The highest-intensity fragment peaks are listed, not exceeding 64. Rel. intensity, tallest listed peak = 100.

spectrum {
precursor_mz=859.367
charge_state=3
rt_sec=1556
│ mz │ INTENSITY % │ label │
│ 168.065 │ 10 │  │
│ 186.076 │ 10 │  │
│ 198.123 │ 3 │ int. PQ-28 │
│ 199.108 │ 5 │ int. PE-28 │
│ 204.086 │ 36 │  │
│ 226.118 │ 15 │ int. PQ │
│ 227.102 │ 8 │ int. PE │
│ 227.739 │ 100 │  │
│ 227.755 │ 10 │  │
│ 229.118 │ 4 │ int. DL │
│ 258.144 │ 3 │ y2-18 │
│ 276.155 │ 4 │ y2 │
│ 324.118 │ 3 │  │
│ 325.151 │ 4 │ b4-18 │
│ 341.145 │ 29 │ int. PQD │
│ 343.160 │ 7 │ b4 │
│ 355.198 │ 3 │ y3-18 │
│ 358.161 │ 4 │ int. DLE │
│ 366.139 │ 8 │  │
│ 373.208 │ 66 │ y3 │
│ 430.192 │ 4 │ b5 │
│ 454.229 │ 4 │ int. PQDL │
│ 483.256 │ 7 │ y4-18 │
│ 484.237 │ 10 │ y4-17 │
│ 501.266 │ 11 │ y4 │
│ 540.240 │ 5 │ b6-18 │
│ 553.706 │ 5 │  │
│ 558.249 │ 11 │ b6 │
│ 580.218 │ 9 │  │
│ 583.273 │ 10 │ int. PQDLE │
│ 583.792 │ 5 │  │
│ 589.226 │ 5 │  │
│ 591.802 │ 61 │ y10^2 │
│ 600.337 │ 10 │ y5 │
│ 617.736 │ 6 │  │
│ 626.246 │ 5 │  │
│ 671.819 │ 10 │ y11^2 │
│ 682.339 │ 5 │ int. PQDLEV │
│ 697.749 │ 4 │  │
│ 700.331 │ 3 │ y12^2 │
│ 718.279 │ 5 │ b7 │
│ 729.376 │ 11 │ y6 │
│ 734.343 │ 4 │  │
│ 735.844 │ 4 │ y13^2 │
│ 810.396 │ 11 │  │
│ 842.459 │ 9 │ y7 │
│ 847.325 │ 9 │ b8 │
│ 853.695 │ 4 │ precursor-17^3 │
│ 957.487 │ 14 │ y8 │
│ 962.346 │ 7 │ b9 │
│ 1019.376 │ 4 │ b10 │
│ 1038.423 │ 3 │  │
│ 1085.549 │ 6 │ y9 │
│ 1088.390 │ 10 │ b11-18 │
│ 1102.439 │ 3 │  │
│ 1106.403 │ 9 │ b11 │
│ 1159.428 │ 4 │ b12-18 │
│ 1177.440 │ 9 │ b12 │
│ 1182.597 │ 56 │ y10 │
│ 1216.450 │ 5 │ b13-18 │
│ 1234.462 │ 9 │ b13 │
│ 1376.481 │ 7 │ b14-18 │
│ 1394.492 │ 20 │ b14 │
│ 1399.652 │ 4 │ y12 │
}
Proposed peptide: PSGTSQC[Carbamidomethyl]EDGSAGC[Carbamidomethyl]PQDLEVQPEK (99%)
Matched intensity: 68%; Cleavages seen: 19 of 23; Order not fixed by the main ion series: P1-T4, E23-K24

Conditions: Proteins were cut into peptides with trypsin. Fragmentation by HCD.